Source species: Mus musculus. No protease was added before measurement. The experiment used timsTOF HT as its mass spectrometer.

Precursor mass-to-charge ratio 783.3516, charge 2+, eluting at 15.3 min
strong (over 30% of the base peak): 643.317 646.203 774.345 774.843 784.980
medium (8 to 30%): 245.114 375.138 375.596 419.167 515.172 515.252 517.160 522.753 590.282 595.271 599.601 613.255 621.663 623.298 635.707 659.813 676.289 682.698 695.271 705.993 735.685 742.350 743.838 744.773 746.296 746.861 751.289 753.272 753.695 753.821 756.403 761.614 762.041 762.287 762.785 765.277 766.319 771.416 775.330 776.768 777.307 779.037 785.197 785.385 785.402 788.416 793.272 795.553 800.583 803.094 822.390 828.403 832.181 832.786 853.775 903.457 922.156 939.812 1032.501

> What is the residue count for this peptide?
The peptide is 13 residues long.

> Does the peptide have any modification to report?
Yes. Modification entry: oxidation on M4.

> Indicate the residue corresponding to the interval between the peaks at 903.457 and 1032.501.
A difference of 129.044 is observed; it matches glutamate (E), residue mass 129.043.

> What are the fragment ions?
245.114,y2
515.252,y5
643.317,y6
756.403,y7
903.457,y8
1032.501,y9
590.282,y10^2+
517.160,b4-NH3
646.203,b5-NH3
746.296,b6-CH4SO
793.272,b6-NH3
595.271,b9-H2O^2+
774.345,prec-H2O^2+
774.843,prec-NH3^2+

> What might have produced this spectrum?
QEEM[+15.9949]EFIQRGGPE (secure)

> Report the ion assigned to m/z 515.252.
The identity of the m/z 515.252 peak is y5: the last 5 residues (RGGPE), charge 1+.

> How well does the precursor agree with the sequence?
Computed m/z 783.3487, giving +3.7 ppm error.

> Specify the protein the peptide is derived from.
Alpha-ketoglutarate dehydrogenase component 4 (Kgd4, Q9CQX8), residues 90 to 102; it is shared, with other genes numbering 1.

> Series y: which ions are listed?
y2, y5, y6, y7, y8, y9 and y10.